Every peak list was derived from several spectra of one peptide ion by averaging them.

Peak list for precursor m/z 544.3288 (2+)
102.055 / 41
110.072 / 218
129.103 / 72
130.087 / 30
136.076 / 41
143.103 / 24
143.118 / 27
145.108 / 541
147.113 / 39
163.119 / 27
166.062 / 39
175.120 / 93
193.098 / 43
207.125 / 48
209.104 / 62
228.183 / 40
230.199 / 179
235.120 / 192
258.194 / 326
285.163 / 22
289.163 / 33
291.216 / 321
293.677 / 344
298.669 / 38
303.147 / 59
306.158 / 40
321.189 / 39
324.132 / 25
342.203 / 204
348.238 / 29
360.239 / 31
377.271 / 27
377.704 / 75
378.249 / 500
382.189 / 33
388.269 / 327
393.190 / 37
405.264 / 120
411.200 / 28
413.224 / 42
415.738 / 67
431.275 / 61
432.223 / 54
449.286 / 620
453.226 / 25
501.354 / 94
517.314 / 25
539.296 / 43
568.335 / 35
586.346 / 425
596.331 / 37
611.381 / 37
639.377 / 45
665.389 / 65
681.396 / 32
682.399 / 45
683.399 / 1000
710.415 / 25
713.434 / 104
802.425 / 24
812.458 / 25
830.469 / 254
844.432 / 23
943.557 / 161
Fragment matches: y1 291.22, y2 378.25, y3 449.29, y4 586.35, y4++ 293.68, y5 683.40, y5++ 342.20, y6 830.47, y6++ 415.74, b1 258.19, b2 405.26, b4 639.38, b5 710.42, y2-H2O 360.24, y3-H2O 431.28, y4-H2O 568.34, y4-NH3++ 285.16, y5-H2O 665.39, y6-H2O 812.46, a1 230.20, a2 377.27, a4 611.38, PH-CO internal 207.13, HA internal 209.10, PH internal 235.12, PHA internal 306.16, FPH internal 382.19, PHAS internal 393.19, FPHA internal 453.23, immonium H 110.07, cleaved tag 145.11
Proposed peptide: [iTRAQ4plex]-IFPHASK[iTRAQ4plex] (very strong, 99%)
Modified residues: an iTRAQ 4-plex tag on the N-terminus and an iTRAQ 4-plex tag on K7; Theoretical neutral mass: 1086.6429 Da; Matched intensity: 76%

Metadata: Sample origin: Plasmodium falciparum. For these spectra the fragmentation method was HCD.